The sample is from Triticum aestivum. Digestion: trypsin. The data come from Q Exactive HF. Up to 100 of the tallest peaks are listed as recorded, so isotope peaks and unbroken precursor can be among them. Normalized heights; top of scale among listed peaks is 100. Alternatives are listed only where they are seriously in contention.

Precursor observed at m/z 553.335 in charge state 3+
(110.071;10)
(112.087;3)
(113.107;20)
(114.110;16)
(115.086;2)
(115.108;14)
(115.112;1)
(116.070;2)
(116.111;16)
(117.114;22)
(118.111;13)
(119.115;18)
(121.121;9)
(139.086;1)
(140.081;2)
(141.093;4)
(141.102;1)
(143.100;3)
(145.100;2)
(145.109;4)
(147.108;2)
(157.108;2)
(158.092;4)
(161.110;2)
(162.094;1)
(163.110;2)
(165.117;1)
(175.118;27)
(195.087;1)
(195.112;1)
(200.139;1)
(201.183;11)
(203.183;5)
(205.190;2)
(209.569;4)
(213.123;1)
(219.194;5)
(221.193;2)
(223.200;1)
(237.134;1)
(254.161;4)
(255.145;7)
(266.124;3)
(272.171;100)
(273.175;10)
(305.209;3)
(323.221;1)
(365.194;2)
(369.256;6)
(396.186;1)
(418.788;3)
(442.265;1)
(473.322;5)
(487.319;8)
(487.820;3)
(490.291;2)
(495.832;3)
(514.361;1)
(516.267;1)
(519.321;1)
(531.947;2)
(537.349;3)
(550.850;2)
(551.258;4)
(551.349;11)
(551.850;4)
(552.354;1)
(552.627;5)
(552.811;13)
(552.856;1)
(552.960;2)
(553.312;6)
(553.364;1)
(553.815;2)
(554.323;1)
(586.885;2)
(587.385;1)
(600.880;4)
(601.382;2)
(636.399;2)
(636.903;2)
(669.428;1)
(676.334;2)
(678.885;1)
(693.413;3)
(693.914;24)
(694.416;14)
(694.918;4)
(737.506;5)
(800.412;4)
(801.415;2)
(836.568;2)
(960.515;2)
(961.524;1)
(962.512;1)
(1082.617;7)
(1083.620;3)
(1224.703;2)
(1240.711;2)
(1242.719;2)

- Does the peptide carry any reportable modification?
  Yes, as follows: an iTRAQ 8-plex tag on the N-terminus and an iTRAQ 8-plex tag on K1.

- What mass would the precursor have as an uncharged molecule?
  Applying (m/z − 1.00728) × 3 yields 1656.983 Da.

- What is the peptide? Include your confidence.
  - [+304.2054]-K[+304.2054]VHQVADPR [very strong, 99%]

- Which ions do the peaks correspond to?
  imm H = 110.071, imm R-17 = 112.087, tag reporter = 113.107, tag reporter = 114.110, tag reporter = 115.108, tag reporter = 115.112, tag reporter = 116.111, tag reporter = 117.114, tag reporter = 118.111, tag reporter = 119.115, tag reporter = 121.121, y1-18 = 157.108, y1-17 = 158.092, y1 = 175.118, int(VH) = 237.134, y2-18 = 254.161, y2-17 = 255.145, int(HQ) = 266.124, y2 = 272.171, y2 13C = 273.175, whole tag = 305.209, b1(2+) = 369.256, b2(2+) = 418.788, b3(2+) = 487.319, b3(2+) 13C = 487.820, b4(2+) = 551.349, b4(2+) 13C = 551.850, b4(2+) 13C2 = 552.354, b4(2+) 13C3 = 552.856, b5(2+) = 600.880, b5(2+) 13C = 601.382, b6(2+) = 636.399, b6(2+) 13C = 636.903, b7(2+) = 693.914, b7(2+) 13C = 694.416, b7(2+) 13C2 = 694.918, b1 = 737.506, b2 = 836.568